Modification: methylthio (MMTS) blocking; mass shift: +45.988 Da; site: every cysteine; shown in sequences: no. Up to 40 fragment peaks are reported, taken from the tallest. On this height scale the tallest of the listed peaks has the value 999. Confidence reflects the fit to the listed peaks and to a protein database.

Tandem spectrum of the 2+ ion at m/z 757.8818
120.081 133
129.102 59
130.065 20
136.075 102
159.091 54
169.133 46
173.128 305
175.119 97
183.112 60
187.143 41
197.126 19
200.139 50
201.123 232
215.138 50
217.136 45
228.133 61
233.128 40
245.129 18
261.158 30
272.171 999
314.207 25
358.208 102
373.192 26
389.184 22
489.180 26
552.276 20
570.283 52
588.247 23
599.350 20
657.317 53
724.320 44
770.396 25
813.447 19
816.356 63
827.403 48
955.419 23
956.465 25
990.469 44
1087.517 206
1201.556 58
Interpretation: LMQWWLSPDPNK
Estimated probability: 0.90
Modified residues: none
Molecular formula: C71H103N17O18S
Calculated mass: 1513.7388 Da
Error: +6.8 ppm
Explained intensity: 15%
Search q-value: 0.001
Protein's organism: Saccharomyces cerevisiae
Observed mass: 1513.749 Da
Peaks accounted for:
- y1-H2O, 129.102
- imm W, 159.091
- a2, 217.136
- b2, 245.129
- y2, 261.158
- y3, 358.208
- b3, 373.192
- y5-H2O, 552.276
- y5, 570.283
- y6, 657.317
- y7, 770.396
- y8, 956.465

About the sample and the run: The sample material stems from Saccharomyces cerevisiae. Proteins were digested with trypsin. The peptides were measured on Q Exactive.